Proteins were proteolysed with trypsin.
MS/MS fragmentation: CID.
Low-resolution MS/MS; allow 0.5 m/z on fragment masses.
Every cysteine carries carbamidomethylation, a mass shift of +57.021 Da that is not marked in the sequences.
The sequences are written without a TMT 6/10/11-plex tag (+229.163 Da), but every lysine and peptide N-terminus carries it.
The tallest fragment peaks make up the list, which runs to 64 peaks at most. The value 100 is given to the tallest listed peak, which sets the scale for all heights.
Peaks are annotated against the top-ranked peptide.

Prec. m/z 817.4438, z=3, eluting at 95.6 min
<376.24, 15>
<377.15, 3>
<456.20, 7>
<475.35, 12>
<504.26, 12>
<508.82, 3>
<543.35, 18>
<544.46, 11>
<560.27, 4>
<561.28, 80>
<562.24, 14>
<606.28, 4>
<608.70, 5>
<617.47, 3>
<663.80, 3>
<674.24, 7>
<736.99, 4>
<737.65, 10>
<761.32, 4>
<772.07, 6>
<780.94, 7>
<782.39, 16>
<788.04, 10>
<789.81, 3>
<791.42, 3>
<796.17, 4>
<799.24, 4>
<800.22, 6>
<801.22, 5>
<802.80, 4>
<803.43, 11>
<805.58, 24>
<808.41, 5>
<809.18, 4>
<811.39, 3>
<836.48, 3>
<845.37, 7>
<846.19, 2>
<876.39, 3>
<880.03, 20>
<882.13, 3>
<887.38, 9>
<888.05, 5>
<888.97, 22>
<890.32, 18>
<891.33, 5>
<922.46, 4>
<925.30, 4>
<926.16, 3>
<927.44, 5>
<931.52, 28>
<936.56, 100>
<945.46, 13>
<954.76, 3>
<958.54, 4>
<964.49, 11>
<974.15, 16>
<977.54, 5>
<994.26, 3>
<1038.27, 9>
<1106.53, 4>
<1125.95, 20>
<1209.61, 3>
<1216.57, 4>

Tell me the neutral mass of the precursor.
2449.310 Da; that is (m/z − 1.00728) times 3.

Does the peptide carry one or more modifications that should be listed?
Nope.

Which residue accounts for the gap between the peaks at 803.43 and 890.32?
The interval measures 86.89 and matches serine (S), residue mass 87.03.

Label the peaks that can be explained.
y1 (376.24), y1 isotope (377.15), b2 (456.20), y2 (504.26), b3 (543.35), y3 (561.28), y3 isotope (562.24), b11++ (737.65), y5 (761.32), y12++ (780.94), b12++ (788.04), b5 (803.43), b13++ (845.37), y6 (876.39), b14-H2O++ (880.03), b14++ (888.97), b6 (890.32), b6 isotope (891.33), b15-H2O++ (936.56), b15++ or y15-H2O++ (945.46), b16++ (974.15), y7 (977.54), b17++ (1038.27), y8 (1106.53)

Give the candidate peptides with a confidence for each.
LLSPYSPQTQETDSIGQK (99%)

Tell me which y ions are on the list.
y1, y2, y3, y5, y6, y7, y8 and y12.

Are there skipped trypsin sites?
None present.